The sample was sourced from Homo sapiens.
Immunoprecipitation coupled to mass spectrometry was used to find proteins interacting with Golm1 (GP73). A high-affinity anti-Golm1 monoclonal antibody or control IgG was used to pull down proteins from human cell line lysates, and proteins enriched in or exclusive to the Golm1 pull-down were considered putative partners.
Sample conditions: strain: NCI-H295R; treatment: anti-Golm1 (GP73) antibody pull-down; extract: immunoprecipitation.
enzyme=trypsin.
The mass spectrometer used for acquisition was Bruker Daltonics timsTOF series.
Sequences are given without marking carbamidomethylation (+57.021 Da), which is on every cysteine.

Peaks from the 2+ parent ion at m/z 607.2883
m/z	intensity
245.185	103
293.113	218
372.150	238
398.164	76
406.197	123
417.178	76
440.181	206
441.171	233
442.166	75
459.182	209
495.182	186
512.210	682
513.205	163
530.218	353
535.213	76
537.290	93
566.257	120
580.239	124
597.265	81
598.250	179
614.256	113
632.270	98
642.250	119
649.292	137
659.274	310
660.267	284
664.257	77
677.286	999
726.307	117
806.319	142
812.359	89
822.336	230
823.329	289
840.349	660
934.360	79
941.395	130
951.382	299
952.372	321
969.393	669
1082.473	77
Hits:
#1 DQQSAFYEIL | near certain
PTMs: none | Chemical formula: C55H80N12O19 | Theoretical neutral mass: 1212.5663 Da | Mass error: -3.5 ppm | Intensity explained: 75% | Bond coverage: 7 of 9 | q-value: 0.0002
Fragment assignments:
y2	245.185
int YE	293.113
b3	372.150
int YEI	406.197
int FYE	440.181
b4-18	441.171
b4	459.182
b5-18	512.210
b5	530.218
y4	537.290
a6	649.292
b6-18	659.274
b6	677.286
a7	812.359
b7-18	822.336
b7-17	823.329
b7	840.349
a8	941.395
b8-18	951.382
b8-17	952.372
b8	969.393
b9	1082.473